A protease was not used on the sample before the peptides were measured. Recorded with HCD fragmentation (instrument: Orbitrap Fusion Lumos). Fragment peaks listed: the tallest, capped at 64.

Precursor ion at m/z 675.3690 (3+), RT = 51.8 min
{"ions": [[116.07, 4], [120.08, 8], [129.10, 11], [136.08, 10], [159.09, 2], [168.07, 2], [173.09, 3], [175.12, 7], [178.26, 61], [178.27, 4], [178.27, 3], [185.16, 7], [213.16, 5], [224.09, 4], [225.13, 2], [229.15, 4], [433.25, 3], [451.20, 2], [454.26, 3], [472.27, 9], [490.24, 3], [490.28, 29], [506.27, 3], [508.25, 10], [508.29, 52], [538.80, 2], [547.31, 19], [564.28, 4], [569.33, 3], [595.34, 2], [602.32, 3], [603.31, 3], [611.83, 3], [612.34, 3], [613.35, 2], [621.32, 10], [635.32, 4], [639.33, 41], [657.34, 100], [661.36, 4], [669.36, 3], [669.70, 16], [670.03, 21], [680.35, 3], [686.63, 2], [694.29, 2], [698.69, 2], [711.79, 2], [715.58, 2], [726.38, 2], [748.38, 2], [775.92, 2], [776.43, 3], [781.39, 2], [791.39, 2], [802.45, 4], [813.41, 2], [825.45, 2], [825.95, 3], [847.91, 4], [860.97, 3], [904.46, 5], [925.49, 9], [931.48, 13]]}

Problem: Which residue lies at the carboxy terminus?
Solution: R (arginine).

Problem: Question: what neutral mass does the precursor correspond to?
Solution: 2023.085 Da, from (m/z − 1.00728) × 3.

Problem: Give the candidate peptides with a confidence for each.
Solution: [Gln->pyro-Glu]-QAKLRRELDESLQVAER
Confidence: almost certain

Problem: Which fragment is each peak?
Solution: precursor-NH3+++ isotope at 670.03, b9++ at 547.31, precursor-NH3+++ at 669.70, y8+ at 931.48, b16++ at 925.49, y1+ at 175.12, y7+ at 802.45, b10++ isotope at 612.34, precursor-H2O+++ at 669.36, b15++ at 860.97, b14++ isotope at 825.95, b13++ isotope at 776.43, y5+ at 602.32, b10++ at 611.83, b7++ at 433.25, b14++ at 825.45, b13++ at 775.92, b9-NH3++ at 538.80